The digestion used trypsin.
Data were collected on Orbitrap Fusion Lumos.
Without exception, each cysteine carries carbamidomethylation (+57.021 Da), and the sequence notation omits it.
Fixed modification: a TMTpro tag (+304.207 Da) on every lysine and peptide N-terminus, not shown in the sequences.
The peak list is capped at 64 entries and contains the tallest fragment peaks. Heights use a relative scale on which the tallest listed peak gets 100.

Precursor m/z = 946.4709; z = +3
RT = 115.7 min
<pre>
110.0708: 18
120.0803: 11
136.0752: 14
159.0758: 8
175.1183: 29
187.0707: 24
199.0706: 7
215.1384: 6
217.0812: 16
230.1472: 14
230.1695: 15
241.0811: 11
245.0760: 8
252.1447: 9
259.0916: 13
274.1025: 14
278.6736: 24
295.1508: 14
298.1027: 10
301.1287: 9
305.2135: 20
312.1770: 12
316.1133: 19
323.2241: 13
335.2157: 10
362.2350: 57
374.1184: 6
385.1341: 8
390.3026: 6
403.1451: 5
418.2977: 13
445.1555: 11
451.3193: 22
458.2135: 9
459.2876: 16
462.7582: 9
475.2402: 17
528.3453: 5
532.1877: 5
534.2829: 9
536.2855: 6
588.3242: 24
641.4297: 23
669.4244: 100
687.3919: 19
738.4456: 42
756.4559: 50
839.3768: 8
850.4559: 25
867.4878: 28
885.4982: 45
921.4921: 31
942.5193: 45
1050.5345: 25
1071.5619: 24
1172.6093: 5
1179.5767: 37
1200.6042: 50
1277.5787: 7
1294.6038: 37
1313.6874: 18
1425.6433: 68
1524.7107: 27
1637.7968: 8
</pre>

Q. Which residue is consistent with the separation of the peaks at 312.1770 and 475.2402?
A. The match is tyrosine (Y): gap 163.0632, residue mass 163.0633.

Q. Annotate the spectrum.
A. 175.1183 is y1, 312.1770 is y2, 475.2402 is y3, 588.3242 is y4, 687.3919 is y5, 850.4559 is y6, 921.4921 is y7, 1050.5345 is y8, 1179.5767 is y9, 1294.6038 is y10, 1425.6433 is y11, 1524.7107 is y12, 1637.7968 is y13, 362.2350 is b1, 459.2876 is b2, 669.4244 is b4, 756.4559 is b5, 885.4982 is b6, 942.5193 is b7, 1071.5619 is b8, 1200.6042 is b9, 1313.6874 is b10, 295.1508 is y2-NH3, 458.2135 is y3-NH3, 1277.5787 is y10-NH3, 738.4456 is b5-H2O, 867.4878 is b6-H2O, 528.3453 is a3, 641.4297 is a4, 1172.6093 is a9, 159.0758 is internal EG-CO, 187.0707 is internal EG, 199.0706 is internal SE-H2O, 217.0812 is internal SE, 241.0811 is internal EE-H2O, 245.0760 is internal DE, 259.0916 is internal EE, 274.1025 is internal SEG, 298.1027 is internal EGE-H2O, 301.1287 is internal YH, 316.1133 is internal EGE, 374.1184 is internal DEE, 403.1451 is internal SEGE, 445.1555 is internal EGEE, 110.0708 is imm(H), 136.0752 is imm(Y), 305.2135 is cleaved tag

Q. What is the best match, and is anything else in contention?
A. GPPLSEGEELVMDEEAYVLYHR
ID confidence: 99%

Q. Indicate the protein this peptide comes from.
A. Glutamate-rich WD repeat-containing protein 1 (Grwd1, Q810D6), residues 38 to 59.